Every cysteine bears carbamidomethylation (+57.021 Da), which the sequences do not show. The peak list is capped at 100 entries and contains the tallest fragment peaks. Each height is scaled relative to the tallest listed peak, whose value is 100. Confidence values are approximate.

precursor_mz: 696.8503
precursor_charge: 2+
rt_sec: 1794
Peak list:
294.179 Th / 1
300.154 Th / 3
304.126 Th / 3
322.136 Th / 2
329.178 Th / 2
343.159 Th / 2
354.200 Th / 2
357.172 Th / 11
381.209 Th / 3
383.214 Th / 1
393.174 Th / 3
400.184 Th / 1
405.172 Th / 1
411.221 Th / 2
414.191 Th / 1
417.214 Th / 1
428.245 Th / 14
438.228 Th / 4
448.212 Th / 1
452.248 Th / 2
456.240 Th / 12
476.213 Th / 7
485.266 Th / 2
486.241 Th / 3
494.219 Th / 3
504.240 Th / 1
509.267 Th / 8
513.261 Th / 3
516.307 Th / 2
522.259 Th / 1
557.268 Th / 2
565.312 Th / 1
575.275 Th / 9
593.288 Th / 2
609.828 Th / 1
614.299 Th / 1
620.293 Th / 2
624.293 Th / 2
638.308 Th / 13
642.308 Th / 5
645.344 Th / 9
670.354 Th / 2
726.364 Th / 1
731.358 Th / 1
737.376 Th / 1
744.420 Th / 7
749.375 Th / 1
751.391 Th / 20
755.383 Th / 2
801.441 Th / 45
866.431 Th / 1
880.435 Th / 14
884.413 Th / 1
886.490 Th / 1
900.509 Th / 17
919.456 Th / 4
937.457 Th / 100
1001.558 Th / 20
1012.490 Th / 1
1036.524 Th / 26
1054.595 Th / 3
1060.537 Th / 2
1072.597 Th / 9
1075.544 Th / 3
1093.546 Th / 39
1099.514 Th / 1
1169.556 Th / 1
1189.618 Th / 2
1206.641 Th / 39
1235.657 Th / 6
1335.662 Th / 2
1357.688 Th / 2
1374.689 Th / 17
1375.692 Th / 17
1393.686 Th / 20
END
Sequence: GELGVGELEGASFK (secure, 99%)
PTMs: none
Molecular formula: C61H97N15O22
Precursor mass error: -5.2 ppm
Bonds covered: 12 of 13
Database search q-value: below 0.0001
From protein: Succinate dehydrogenase assembly factor 2, mitochondrial (PDIGIT_LOCUS6094, A0A9W4UCX0)
Location: 132-145
Species: Periconia digitata
Neutral mass: 1391.686 Da
Order not fixed by the main ion series: F13-K14
Peak annotations:
  294.179 y2 +FK
  381.209 y3 +S
  452.248 y4 +A
  509.267 y5 +G
  638.308 y6 +E
  751.391 y7 +L
  880.435 y8 +E
  937.457 y9 +G
  1036.524 y10 +V
  1093.546 y11 +G
  1206.641 y12 +L
  1335.662 y13 +E
  300.154 b3 +GEL
  357.172 b4 +G
  456.240 b5 +V
  513.261 b6 +G
  642.308 b7 +E
  755.383 b8 +L
  884.413 b9 +E
  1012.490 b11 +GA
  1099.514 b12 +S
  620.293 y6-H2O
  919.456 y9-H2O
  1075.544 y11-H2O
  1189.618 y12-NH3
  438.228 b5-H2O
  624.293 b7-H2O
  737.376 b8-H2O
  866.431 b9-H2O
  329.178 a4
  428.245 a5
  485.266 a6
  343.159 int. GVGE
Probably co-isolated: ASYATVGVEELVR (2+), giving b3 322.136, b4 393.174, b5 494.219, y4 516.307, b6 593.288, y6 744.420, b8 749.375, y7 801.441, y8 900.509, y9 1001.558, y10 1072.597, y11 1235.657

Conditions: Organism of origin: Periconia digitata. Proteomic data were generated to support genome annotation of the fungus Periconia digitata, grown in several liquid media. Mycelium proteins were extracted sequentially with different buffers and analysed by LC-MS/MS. Sample details: strain: Y3 (CNCM I-4278); material: mycelium. Digestion enzyme: trypsin. The measurements were made on timsTOF Pro.